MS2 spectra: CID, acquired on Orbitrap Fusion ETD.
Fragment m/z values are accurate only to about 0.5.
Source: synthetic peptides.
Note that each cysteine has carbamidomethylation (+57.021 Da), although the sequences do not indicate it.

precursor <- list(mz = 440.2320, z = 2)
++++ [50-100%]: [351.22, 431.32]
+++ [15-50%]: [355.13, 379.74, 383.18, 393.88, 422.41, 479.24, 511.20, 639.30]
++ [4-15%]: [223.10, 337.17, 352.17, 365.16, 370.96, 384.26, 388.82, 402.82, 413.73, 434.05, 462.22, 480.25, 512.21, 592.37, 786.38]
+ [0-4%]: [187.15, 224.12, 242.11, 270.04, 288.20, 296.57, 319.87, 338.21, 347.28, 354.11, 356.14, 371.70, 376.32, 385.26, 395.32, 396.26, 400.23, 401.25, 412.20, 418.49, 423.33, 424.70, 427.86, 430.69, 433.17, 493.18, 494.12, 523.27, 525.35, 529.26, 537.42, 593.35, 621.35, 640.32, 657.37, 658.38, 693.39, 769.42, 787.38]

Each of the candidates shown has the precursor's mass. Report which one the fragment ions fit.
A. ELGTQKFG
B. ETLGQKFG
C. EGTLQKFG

EGTLQKFG, candidate C. Per candidate, the matched b and y ions number 7 for A, 7 for B and 13 for C.

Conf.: 0.99
Fragment annotation:
y2: 223.10
b3-18: 270.04
b3: 288.20
y3: 351.22
y3 isotope: 352.17
b4-18: 383.18
b4-18 isotope: 384.26
b7-18^2+: 393.88
b7^2+: 402.82
p-18^2+: 431.32
y4-17: 462.22
y4: 479.24
y4 isotope: 480.25
b5-18: 511.20
b5: 529.26
y5: 592.37
y5 isotope: 593.35
b6-18: 639.30
b6: 657.37
b6 isotope: 658.38
y6: 693.39
b7-18: 786.38